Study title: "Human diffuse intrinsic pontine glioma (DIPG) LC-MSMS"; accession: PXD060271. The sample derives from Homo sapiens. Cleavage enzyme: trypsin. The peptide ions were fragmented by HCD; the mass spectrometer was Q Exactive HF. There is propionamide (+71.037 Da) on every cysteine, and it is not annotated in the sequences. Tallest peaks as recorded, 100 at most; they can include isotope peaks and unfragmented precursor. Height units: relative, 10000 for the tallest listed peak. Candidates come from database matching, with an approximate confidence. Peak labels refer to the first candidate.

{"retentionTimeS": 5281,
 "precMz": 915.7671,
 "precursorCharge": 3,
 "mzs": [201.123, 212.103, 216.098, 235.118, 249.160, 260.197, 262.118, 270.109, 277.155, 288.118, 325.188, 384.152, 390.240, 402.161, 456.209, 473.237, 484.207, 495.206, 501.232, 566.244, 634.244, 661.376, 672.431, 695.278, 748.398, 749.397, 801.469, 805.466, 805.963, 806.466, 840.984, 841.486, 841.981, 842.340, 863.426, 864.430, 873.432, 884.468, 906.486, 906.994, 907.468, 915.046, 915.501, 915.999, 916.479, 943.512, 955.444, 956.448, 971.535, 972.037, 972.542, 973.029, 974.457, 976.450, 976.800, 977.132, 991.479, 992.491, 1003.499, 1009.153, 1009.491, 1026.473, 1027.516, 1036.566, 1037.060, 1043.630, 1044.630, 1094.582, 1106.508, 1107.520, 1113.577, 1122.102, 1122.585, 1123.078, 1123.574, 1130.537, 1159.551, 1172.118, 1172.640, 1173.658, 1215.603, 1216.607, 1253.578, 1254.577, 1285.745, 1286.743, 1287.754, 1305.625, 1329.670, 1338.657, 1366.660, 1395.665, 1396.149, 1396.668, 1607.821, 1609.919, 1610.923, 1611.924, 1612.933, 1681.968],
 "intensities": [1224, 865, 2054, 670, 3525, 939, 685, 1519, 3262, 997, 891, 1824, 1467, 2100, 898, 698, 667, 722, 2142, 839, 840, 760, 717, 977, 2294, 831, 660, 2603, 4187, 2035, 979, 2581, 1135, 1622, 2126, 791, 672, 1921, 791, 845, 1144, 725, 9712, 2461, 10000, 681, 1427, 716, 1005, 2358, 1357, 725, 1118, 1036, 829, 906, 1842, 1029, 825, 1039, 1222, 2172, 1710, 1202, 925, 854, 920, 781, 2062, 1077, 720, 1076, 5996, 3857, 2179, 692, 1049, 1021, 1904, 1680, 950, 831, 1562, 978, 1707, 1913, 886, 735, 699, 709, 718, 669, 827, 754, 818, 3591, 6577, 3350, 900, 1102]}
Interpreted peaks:
y3: 495.21
y4: 566.24
y5: 695.28
y6: 842.34
y7: 955.44
y8: 1026.47
y10: 1253.58
y17-NH3 2+: 976.45
b8-NH3: 873.43
y7 13C: 956.45
y10 13C: 1254.58
Potential peptides:
#1 VSDINFTLNTNESGNIALFEACCK: 0.90
Chemical formula: C117H185N31O41S2
Theoretical neutral mass: 2744.2786 Da
Precursor error: +0.3 ppm
Taxon: Homo sapiens
Order not shown by the fragments: V1-G14, N15-I16, C22-K24